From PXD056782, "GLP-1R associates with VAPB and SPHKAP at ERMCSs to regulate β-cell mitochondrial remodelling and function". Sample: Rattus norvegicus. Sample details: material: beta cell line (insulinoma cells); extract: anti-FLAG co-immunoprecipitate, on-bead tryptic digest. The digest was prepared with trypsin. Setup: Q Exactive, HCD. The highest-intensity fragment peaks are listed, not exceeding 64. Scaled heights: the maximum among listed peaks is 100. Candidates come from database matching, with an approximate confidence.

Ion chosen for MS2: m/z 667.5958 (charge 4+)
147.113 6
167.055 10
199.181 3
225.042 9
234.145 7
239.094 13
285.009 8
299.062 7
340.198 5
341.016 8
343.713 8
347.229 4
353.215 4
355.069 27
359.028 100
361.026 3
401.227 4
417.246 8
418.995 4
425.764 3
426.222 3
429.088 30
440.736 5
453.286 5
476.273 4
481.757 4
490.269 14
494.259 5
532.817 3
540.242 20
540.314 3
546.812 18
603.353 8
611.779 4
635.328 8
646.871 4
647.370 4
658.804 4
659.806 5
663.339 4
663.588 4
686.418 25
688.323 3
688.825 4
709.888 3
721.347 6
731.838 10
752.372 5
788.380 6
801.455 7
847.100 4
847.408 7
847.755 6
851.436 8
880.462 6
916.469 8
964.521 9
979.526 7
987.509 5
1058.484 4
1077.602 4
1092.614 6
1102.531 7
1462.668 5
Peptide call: KPARPNSEVLLSGSEDADDPNKLSK, 99%
Modifications: none
Theoretical neutral mass: 2666.3511 Da
Precursor error: +1.1 ppm
Matched intensity: 40%
Bond coverage: 16 of 24
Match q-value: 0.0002
Precursor neutral mass: 2666.354 Da
Order not shown by the fragments: P2-R4, P5-E8, S14-E15, P20-K22
Assignments:
147.113: y1
234.145: y2
340.198: internal-PNK
343.713: y6^2
347.229: y3
401.227: y7^2
440.736: b8^2
453.286: b4
481.757: b9-NH3^2
490.269: b9^2
494.259: y9^2
540.314: internal-PNKLS
546.812: b10^2
603.353: b11^2
646.871: b12^2
647.370: b6-NH3
659.806: y12^2
663.339: prec-NH3^4
663.588: prec-NH3^4 M+1
686.418: y6
688.323: y13^2
688.825: y13^2 M+1
709.888: b14-H2O^2
731.838: y14^2
788.380: y15^2
801.455: y7
847.100: y24^3
880.462: b8
916.469: y8
979.526: b9
987.509: y9
1092.614: b10
1102.531: y10
1462.668: y14